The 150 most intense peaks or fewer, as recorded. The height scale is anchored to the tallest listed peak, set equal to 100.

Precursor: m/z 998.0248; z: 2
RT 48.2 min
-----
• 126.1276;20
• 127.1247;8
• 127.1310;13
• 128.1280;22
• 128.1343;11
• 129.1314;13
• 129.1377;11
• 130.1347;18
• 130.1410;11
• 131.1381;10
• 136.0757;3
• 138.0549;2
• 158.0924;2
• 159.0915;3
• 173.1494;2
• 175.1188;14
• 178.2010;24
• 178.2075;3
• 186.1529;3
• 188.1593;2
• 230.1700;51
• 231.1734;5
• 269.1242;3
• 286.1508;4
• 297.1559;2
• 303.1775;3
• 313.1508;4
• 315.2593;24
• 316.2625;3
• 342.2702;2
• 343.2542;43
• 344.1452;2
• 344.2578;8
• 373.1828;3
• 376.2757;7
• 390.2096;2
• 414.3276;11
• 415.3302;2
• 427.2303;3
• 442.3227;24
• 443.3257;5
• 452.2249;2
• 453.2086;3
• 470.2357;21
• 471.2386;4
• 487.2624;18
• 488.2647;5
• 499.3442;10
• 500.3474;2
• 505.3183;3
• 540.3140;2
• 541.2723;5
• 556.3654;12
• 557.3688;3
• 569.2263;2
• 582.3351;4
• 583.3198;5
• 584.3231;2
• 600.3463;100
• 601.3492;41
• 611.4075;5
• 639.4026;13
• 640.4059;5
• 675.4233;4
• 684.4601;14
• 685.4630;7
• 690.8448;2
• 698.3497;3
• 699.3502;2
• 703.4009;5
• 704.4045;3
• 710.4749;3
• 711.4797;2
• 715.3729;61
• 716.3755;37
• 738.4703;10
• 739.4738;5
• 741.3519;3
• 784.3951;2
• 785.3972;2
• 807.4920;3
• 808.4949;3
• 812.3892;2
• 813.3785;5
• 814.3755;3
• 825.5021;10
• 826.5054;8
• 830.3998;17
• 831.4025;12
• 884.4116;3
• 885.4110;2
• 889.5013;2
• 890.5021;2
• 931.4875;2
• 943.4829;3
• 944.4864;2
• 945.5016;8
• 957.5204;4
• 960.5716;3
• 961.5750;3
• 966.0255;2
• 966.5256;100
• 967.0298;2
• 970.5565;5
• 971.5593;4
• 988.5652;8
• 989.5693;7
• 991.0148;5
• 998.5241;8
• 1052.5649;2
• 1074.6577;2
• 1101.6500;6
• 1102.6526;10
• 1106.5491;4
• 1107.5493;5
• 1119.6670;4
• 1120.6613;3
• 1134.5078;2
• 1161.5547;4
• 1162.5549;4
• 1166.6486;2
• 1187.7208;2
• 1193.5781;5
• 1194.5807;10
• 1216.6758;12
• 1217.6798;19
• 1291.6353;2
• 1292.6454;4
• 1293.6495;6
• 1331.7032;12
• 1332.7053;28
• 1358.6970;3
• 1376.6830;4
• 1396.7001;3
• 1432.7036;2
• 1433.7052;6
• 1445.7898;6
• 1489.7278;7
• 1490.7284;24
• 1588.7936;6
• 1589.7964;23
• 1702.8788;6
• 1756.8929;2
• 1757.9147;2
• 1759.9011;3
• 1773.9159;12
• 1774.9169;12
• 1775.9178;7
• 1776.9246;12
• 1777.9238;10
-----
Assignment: (tmt)-LVGGM(ox)VSYLN(deam)DLPSQR (99%)
Calculated mass: 1994.0346 Da | Order not shown by the fragments: none
Fragment annotation: y5 (600.35); y6 (715.37); whole tag (230.17); b1 (343.25); y5 isotope (601.35); y6 isotope (716.38); b2 (442.32); a1 (315.26); reporter ion (128.13); y4-NH3 (470.24); reporter ion (126.13); y4 (487.26); reporter ion (130.13); y7 (830.40); y1 (175.12); reporter ion (127.13); reporter ion (129.13); b5-CH4SO (639.40); b4 (556.37); b10-CH4SO (1216.68); b11-CH4SO (1331.70); y7 isotope (831.40); reporter ion (128.13); a2 (414.33); reporter ion (130.14); reporter ion (129.14); reporter ion (131.14); b7-CH4SO (825.50); b3 (499.34); b6-CH4SO (738.47); b8-CH4SO (988.57); b7-CH4SO isotope (826.51); reporter ion (127.12); b1 isotope (344.26); y14-CH4SO (1489.73); b8-CH4SO isotope (989.57); y11 isotope (1293.65); b9-CH4SO (1101.65); y15-CH4SO (1588.79); y5-NH3 (583.32); y10 (1193.58); b6-CH4SO isotope (739.47); b5 (703.40); y9 isotope (1107.55); b2 isotope (443.33); whole tag isotope (231.17); y4 isotope (488.26); b5-CH4SO isotope (640.41); y7-NH3 (813.38); y9 (1106.55); y11 (1292.65); y4-NH3 isotope (471.24); y2-NH3 (286.15); y5-H2O (582.34); PSQ internal (313.15); a1 isotope (316.26); b4 isotope (557.37); Imm-Y (136.08); y2 (303.18); y8 (943.48); y6-NH3 (698.35); y7-NH3 isotope (814.38); b5 isotope (704.40); y3-NH3 (373.18); b7 (889.50); LN(deam)D internal (344.15); b3 isotope (500.35); y8 isotope (944.49); prec-CH4SO++ (966.03); b7 isotope (890.50); y6-NH3 isotope (699.35); y3 (390.21); y5-NH3 isotope (584.32); b8 (1052.56); y7-H2O (812.39); a2 isotope (415.33); y1-NH3 (158.09); y13-CH4SO (1432.70)

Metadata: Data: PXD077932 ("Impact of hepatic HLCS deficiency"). The specimen is from Mus musculus. Sample details: run type: fraction series; material: liver; genotype: Hlcs floxed; time: 24 h fasted; tmt mix: eGFP-injected control and iCre-injected Hlcs liver knockout; fraction: 2. Proteolysis: trypsin. Measured on Orbitrap Fusion Lumos (HCD).